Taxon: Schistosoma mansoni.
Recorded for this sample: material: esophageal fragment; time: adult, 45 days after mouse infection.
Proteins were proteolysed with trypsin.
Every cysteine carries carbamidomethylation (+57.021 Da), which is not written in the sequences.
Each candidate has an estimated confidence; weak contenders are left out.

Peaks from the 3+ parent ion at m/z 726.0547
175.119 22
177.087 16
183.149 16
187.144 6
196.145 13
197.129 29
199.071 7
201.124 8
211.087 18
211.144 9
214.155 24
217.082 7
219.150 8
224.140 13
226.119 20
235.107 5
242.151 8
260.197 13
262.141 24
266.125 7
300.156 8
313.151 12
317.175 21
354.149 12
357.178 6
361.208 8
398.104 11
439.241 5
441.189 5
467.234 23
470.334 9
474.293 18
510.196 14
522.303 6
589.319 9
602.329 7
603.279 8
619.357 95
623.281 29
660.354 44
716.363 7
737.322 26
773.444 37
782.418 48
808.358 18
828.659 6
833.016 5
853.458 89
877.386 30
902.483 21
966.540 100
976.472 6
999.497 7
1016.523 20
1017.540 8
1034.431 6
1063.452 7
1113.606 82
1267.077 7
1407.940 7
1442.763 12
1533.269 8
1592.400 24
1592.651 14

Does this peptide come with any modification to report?
No, none.

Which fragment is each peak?
y1 +R (175.119); y4 +FSL (522.303); y5 +P (619.357); y6 +Y (782.418); y7 +A (853.458); y8 +L (966.540); y9 +F (1113.606); b2 +QL (242.151); y5-NH3 (602.329); b2-H2O (224.140); b5-H2O (603.279); b6-H2O (716.363); a2 (214.155); internal SE-H2O (199.071); internal IS (201.124); internal SE (217.082); internal AY (235.107)

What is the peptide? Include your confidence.
  QLYSEISNKFLAYPFSLR: 0.99

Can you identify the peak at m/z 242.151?
That's b2 at m/z 242.151, in other words the first 2 residues (QL), charge 1+.

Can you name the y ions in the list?
y1, y4, y5, y6, y7, y8 and y9.